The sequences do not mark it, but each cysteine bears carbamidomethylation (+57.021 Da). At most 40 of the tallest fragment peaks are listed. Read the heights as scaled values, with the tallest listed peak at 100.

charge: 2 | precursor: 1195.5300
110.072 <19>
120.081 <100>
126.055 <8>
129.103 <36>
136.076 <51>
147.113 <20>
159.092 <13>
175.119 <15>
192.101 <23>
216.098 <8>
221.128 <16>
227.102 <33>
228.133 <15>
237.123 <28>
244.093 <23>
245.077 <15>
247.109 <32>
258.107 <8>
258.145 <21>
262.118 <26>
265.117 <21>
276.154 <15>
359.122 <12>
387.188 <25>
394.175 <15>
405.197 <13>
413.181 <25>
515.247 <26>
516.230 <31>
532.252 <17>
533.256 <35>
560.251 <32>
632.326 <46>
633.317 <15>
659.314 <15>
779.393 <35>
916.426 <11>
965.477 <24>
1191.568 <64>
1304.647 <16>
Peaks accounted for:
147.11 y1
276.15 y2
405.20 y3
533.26 y4
632.33 y5
779.39 y6
965.48 y7
1191.57 y9
1304.65 y10
265.12 b2
129.10 y1-H2O
258.15 y2-H2O
387.19 y3-H2O
515.25 y4-H2O
516.23 y4-NH3
247.11 b2-H2O
394.18 b3-H2O
237.12 a2
216.10 int. NE-CO
227.10 int. PE
228.13 int. VQ
244.09 int. NE
245.08 int. ED
258.11 int. QE
262.12 int. FN
413.18 int. PEW
560.25 int. PEWF
659.31 int. PEWFV
120.08 F immonium
136.08 Y immonium
159.09 W immonium
First choice: YTFNEDEGELPEWFVQEEK at M+1 (fairly confident, 90%)
Calculated mass: 2388.0434 Da
Share of listed intensity explained: 86%
Protein's organism: Homo sapiens
Precursor neutral mass: 2389.045 Da (M+1 peak)
Stretches of unproven order: Y1-T2, F3-E9, P11-E12

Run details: Derived from Homo sapiens. Experimental condition: material: peripheral blood mononuclear cells; treatment: inflammatory stimulation; extract: nuclear proteins; method: Q Exactive LC-MS/MS. Digested with trypsin. The spectra were recorded with HCD fragmentation.